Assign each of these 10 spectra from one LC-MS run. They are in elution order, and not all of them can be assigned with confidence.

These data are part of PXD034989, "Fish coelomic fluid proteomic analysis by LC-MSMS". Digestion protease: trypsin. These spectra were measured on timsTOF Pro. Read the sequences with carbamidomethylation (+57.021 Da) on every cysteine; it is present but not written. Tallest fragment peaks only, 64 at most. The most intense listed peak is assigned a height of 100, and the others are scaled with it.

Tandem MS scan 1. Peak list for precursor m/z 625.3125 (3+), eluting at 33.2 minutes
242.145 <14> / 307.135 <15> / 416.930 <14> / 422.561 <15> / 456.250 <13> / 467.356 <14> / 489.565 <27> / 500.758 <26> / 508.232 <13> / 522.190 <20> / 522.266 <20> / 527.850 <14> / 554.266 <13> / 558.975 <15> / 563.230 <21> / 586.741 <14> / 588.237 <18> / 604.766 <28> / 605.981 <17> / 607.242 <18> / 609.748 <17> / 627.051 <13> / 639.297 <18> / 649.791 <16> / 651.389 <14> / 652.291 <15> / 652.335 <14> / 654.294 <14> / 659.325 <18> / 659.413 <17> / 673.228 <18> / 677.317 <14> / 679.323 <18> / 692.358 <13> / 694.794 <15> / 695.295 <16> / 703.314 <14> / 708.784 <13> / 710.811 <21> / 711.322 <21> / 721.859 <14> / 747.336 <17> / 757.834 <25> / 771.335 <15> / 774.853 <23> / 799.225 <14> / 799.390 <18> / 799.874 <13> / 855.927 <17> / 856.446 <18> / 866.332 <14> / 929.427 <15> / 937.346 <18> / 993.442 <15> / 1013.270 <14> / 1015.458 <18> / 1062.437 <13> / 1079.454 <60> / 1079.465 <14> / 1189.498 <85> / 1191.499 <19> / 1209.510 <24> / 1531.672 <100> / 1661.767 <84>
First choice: VLLQNVQSGM(ox)EHNFNK
Confidence in the match: fairly high
Elemental formula: C80H128N24O26S
Peak assignments: 522.266 (y4) | 659.325 (y5) | 710.811 (y12^2) | 771.335 (y6-NH3) | 1015.458 (y9-CH4SO) | 1062.437 (y9-NH3) | 1079.454 (y9) | 1189.498 (y10-H2O) | 1661.767 (y14)

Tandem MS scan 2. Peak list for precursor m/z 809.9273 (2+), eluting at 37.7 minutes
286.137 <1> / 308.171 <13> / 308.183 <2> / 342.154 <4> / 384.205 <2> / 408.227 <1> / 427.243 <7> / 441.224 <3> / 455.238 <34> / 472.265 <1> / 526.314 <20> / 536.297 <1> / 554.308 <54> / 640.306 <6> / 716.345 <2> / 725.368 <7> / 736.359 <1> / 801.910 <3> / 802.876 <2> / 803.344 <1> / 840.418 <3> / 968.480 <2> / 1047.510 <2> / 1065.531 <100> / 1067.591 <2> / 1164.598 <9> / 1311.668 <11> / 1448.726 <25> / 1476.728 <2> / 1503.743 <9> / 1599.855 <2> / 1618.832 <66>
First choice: LGHFVPQTVSNTYR
Confidence in the match: fairly high
Elemental formula: C73H111N21O21
Peak assignments: 308.171 (b3) | 342.154 (internal GHF) | 384.205 (internal HFV) | 427.243 (a4) | 441.224 (internal GHFV) | 455.238 (b4) | 526.314 (a5) | 536.297 (b5-H2O) | 554.308 (b5) | 640.306 (y5) | 840.418 (y7) | 968.480 (y8) | 1047.510 (y9-H2O) | 1065.531 (y9) | 1164.598 (y10) | 1311.668 (y11) | 1448.726 (y12) | 1618.832 (precursor)

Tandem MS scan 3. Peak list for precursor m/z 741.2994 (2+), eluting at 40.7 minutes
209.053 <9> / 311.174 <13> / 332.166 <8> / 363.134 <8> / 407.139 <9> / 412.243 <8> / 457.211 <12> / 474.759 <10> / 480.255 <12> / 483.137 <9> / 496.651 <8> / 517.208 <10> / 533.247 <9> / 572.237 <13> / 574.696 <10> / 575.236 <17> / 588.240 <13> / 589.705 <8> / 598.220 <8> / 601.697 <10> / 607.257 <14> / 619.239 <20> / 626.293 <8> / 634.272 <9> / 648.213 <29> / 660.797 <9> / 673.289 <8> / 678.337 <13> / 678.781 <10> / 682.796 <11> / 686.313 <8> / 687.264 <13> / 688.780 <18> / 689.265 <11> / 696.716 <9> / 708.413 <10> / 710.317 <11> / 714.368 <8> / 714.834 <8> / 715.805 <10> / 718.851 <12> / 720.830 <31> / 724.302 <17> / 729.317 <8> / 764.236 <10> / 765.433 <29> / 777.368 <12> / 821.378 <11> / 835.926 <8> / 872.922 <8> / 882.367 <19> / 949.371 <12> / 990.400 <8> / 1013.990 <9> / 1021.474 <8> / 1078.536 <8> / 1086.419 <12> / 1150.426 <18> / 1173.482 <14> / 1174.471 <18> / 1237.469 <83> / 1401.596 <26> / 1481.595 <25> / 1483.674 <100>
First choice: MISSDNFDDYM(ox)K
Confidence in the match: fairly high
Elemental formula: C62H92N14O24S2
Peak assignments: 332.166 (b3) | 457.211 (y3) | 572.237 (y4) | 619.239 (y10^2) | 687.264 (y5) | 1150.426 (y9) | 1237.469 (y10) | 1481.595 (precursor)

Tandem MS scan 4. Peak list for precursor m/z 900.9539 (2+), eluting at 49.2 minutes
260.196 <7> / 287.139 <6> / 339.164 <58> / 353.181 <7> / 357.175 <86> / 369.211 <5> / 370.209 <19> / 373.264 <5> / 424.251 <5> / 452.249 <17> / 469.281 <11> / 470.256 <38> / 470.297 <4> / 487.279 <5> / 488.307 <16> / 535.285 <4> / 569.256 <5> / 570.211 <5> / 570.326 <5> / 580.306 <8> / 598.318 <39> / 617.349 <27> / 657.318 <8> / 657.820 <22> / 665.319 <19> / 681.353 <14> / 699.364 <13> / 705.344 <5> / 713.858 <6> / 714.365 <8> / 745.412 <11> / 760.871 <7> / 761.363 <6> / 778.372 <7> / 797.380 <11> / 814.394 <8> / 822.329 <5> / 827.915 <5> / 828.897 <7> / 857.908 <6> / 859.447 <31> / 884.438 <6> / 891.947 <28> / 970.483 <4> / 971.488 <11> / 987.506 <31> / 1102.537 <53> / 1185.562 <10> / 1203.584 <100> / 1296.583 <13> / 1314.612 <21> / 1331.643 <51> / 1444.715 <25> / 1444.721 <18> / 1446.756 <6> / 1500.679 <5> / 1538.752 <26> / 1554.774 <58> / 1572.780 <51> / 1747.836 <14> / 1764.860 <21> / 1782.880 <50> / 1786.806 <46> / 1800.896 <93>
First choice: EVQLQTDQNQEDLLK
Confidence in the match: high
Elemental formula: C75H125N21O30
Peak assignments: 260.196 (y2) | 339.164 (b3-H2O) | 357.175 (b3) | 370.209 (internal QLQ) | 452.249 (b4-H2O) | 470.256 (b4) | 470.297 (y4-H2O) | 488.307 (y4) | 570.326 (a5) | 580.306 (b5-H2O) | 598.318 (b5) | 617.349 (y5) | 657.318 (y11-H2O^2) | 681.353 (b6-H2O) | 699.364 (b6) | 713.858 (y12-H2O^2) | 714.365 (y12-H2O^2+i) | 745.412 (y6) | 778.372 (y13-NH3^2) | 814.394 (b7) | 827.915 (y14-NH3^2) | 859.447 (y7) | 891.947 (precursor-H2O^2) | 970.483 (y8-NH3) | 987.506 (y8) | 1102.537 (y9) | 1185.562 (y10-H2O) | 1203.584 (y10) | 1314.612 (y11-NH3) | 1331.643 (y11) | 1444.721 (y12) | 1554.774 (y13-H2O) | 1572.780 (y13) | 1800.896 (precursor)

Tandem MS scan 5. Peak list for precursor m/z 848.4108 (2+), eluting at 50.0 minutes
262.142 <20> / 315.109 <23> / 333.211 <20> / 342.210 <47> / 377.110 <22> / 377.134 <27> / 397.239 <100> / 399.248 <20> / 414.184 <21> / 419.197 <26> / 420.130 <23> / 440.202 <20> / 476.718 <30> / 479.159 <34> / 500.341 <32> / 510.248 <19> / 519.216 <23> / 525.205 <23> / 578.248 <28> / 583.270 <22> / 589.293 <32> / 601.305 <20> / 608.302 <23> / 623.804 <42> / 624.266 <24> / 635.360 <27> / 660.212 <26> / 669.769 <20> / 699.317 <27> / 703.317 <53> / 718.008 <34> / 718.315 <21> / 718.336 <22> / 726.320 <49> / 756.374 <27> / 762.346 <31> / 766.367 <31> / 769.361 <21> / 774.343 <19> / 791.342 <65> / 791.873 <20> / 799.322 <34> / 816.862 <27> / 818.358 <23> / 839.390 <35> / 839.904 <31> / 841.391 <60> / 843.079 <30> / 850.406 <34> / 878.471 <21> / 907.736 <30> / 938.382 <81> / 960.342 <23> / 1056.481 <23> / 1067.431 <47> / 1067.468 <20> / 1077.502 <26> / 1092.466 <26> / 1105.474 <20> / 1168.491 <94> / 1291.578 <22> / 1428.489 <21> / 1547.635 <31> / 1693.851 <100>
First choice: LISTLTEM(ox)SDDDIAR
Confidence in the match: fairly high
Elemental formula: C69H118N18O29S
Peak assignments: 342.210 (y3-NH3) | 397.239 (b4-H2O) | 525.205 (y9-H2O^2) | 589.293 (y5) | 726.320 (y13-H2O^2) | 791.342 (y7) | 791.873 (y14^2) | 839.390 (precursor-H2O^2) | 839.904 (precursor-NH3^2) | 938.382 (y8) | 1067.431 (y9) | 1168.491 (y10)

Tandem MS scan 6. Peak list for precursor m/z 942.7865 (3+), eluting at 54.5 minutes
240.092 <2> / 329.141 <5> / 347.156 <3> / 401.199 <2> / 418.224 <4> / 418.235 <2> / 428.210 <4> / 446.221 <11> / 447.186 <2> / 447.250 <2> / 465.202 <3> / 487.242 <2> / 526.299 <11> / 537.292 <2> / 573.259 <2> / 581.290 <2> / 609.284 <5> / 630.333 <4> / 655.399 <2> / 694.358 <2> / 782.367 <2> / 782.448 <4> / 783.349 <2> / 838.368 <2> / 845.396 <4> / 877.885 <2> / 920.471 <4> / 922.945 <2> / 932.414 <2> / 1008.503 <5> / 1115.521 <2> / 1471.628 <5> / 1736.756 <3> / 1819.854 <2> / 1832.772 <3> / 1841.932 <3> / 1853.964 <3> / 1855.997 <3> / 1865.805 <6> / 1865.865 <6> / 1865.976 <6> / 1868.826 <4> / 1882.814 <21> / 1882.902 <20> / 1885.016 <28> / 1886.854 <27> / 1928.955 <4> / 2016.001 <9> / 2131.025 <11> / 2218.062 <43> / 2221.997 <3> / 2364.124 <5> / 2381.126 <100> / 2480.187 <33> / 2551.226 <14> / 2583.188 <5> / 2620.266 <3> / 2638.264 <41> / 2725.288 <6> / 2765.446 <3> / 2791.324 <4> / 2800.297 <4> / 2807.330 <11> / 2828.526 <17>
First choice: TSSAVYSDSNGQWLAWYQQKPGGAPK
Confidence in the match: high
Elemental formula: C127H184N34O40
Peak assignments: 329.141 (b4-H2O) | 347.156 (b4) | 428.210 (b5-H2O) | 446.221 (b5) | 447.250 (y9-NH3^2) | 526.299 (y6) | 537.292 (y10^2) | 581.290 (a6) | 609.284 (b6) | 630.333 (y11^2) | 782.448 (y8) | 1008.503 (y18^2) | 1736.756 (b16-NH3) | 1928.955 (y17) | 2016.001 (y18) | 2131.025 (y19) | 2218.062 (y20) | 2364.124 (y21-NH3) | 2381.126 (y21) | 2480.187 (y22) | 2551.226 (y23) | 2583.188 (b24) | 2620.266 (y24-H2O) | 2638.264 (y24) | 2725.288 (y25)

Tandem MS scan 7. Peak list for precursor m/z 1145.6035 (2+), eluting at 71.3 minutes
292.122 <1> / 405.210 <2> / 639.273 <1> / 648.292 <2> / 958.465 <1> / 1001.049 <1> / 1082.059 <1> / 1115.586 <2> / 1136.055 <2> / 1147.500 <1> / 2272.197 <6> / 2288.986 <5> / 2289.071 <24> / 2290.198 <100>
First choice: YQLLQDTVTLGPVNSYHTLK
Confidence in the match: low
Peak assignments: 405.210 (b3) | 1115.586 (y10) | 2290.198 (precursor)

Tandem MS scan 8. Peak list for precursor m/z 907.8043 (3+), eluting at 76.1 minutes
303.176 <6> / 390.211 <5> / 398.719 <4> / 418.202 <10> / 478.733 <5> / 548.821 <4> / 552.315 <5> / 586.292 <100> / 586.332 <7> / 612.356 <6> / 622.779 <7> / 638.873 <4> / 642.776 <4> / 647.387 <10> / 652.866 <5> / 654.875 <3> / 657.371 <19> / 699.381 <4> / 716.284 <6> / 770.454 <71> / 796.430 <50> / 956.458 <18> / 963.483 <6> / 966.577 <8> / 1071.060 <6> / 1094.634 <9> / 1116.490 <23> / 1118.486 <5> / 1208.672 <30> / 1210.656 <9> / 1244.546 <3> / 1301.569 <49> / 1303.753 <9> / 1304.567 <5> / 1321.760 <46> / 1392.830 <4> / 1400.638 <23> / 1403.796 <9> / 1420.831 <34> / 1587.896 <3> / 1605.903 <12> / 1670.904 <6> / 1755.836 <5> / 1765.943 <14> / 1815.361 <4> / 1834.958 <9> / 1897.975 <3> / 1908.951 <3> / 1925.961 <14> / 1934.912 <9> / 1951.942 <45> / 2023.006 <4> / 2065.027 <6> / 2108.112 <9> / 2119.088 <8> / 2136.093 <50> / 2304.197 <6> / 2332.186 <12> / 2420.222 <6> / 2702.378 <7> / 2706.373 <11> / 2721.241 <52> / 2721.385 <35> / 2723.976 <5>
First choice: KNFPVALPVQNLVGQCCPLPADQR
Confidence in the match: high
Elemental formula: C119H193N35O34S2
Peak assignments: 303.176 (y2) | 390.211 (b3) | 398.719 (y7^2) | 418.202 (y3) | 478.733 (y8^2) | 552.315 (internal PVQNL) | 586.292 (y5) | 586.332 (b5) | 622.779 (y10^2) | 642.776 (y11-NH3^2) | 652.866 (b12-NH3^2) | 657.371 (b6) | 699.381 (y6) | 770.454 (b7) | 796.430 (y7) | 956.458 (y8) | 963.483 (b17^2) | 966.577 (b9) | 1094.634 (b10) | 1116.490 (y9) | 1208.672 (b11) | 1244.546 (y10) | 1301.569 (y11) | 1303.753 (b12-H2O) | 1321.760 (b12) | 1392.830 (a13) | 1400.638 (y12) | 1403.796 (b13-NH3) | 1420.831 (b13) | 1587.896 (b15-H2O) | 1605.903 (b15) | 1755.836 (y15) | 1765.943 (b16) | 1897.975 (a17) | 1908.951 (b17-NH3) | 1925.961 (b17) | 1934.912 (y17-NH3) | 1951.942 (y17) | 2023.006 (b18) | 2065.027 (y18) | 2108.112 (a19) | 2119.088 (b19-NH3) | 2136.093 (b19) | 2304.197 (b21) | 2332.186 (y21) | 2721.385 (precursor)

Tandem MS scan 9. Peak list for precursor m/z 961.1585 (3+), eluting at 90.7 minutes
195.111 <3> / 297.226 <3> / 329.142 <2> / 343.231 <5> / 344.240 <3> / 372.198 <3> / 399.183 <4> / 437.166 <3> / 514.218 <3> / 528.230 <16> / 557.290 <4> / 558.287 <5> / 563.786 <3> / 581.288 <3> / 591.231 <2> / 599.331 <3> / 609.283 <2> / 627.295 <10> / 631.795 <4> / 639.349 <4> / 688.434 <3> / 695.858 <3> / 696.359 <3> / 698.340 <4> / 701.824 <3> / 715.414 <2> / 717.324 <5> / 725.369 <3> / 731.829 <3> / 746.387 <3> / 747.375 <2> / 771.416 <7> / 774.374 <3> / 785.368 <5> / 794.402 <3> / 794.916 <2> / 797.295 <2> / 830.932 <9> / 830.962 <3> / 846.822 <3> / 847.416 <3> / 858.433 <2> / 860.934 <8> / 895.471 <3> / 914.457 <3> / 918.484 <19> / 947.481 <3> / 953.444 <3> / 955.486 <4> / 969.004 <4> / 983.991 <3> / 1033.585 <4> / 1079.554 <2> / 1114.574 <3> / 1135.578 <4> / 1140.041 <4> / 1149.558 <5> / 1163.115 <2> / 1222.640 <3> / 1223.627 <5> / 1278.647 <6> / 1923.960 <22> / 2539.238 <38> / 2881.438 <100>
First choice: TKIPFQAASDYPATLDMIFITCHLK
Confidence in the match: fairly high
Elemental formula: C132H205N31O37S2
Peak assignments: 343.231 (b3) | 437.166 (internal ASDY) | 557.290 (y4) | 695.858 (b13^2) | 696.359 (b13^2+i) | 715.414 (b6) | 746.387 (b14^2) | 771.416 (y6) | 794.402 (b15-NH3^2) | 918.484 (y7) | 955.486 (precursor-NH3^3) | 1163.115 (b21^2) | 2539.238 (y22)

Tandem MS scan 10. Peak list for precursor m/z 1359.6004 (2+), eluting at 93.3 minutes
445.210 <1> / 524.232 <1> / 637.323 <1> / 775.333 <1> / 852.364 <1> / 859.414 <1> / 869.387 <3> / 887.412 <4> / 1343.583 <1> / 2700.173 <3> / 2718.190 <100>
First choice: ENTVTNDLPLEGFEDEDYIDFDK
Confidence in the match: low
Peak assignments: 524.232 (y4) | 637.323 (y5) | 859.414 (a8) | 869.387 (b8-H2O) | 887.412 (b8) | 2718.190 (precursor)